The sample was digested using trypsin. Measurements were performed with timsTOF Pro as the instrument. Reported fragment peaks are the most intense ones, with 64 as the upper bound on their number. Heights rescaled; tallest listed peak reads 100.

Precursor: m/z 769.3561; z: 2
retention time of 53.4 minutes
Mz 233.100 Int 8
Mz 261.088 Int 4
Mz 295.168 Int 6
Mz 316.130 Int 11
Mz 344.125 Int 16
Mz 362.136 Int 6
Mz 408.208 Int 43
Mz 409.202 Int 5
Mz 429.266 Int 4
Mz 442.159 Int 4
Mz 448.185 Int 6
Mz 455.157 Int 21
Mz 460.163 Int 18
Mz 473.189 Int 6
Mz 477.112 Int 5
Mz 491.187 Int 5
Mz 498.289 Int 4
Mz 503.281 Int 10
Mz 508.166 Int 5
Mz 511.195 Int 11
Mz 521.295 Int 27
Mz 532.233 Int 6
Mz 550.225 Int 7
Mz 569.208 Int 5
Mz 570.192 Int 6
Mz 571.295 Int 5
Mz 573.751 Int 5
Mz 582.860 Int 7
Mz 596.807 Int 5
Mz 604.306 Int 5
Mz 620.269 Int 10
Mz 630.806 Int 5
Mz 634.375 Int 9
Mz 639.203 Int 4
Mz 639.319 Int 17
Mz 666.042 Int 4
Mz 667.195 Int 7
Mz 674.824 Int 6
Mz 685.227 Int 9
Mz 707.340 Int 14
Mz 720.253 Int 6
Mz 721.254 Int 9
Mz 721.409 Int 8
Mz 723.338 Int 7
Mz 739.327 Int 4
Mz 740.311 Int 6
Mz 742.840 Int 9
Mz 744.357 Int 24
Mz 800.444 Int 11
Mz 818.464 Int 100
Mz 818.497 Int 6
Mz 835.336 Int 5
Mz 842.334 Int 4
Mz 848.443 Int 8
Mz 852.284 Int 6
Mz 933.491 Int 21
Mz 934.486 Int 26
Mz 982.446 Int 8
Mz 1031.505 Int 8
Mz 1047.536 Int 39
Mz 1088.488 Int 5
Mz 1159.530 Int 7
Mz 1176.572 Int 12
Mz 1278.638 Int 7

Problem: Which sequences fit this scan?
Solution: EMTENDPSLLSSSK (99%)

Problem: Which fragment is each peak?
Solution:
| m/z | ion |
|---|---|
| 233.10 | a2 |
| 261.09 | b2 |
| 344.13 | b3-H2O |
| 362.14 | b3 |
| 408.21 | y4 |
| 491.19 | b4 |
| 503.28 | y5-H2O |
| 521.30 | y5 |
| 630.81 | y12-NH3(2+) |
| 634.38 | y6 |
| 639.32 | y12(2+) |
| 720.25 | b6 |
| 721.41 | y7 |
| 800.44 | y8-H2O |
| 818.46 | y8 |
| 933.49 | y9 |
| 1047.54 | y10 |
| 1159.53 | y11-NH3 |
| 1176.57 | y11 |